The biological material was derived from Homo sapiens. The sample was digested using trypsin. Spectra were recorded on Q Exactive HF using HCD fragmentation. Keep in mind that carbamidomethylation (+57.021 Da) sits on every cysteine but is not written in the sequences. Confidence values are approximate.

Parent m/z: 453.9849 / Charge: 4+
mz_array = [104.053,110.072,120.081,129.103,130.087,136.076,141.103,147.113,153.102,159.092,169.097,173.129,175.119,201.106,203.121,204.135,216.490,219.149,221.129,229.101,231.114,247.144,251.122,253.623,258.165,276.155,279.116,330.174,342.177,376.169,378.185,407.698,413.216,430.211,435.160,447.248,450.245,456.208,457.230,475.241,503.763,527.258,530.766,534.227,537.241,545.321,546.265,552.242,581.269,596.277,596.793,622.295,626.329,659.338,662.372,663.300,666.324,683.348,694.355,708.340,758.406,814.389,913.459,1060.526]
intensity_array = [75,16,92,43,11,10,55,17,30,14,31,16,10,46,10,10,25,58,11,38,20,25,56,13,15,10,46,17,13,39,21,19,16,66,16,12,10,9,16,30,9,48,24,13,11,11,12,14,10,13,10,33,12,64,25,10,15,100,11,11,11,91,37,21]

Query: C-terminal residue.
K (lysine).

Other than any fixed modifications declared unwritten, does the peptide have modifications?
No, nothing to report.

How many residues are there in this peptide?
Peptide length = 17 residues.

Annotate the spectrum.
y1 +K at 147.113, y2 +G at 204.135, y6 at 659.338, y6 2+ at 330.174, y7 +V at 758.406, y9 2+ +FT at 503.763, b5 at 552.242, b7 +VG at 708.340, b12 2+ at 626.329, y1-H2O at 129.103, y1-NH3 at 130.087, b4-H2O at 435.160, b5-H2O at 534.227, imm(H) at 110.072, imm(F) at 120.081

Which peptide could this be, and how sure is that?
EGHEVVGVFTVPDKDGK [almost certain, 99%]

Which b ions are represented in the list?
b5, b7 and b12.

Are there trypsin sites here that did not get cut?
1 skipped, after K14.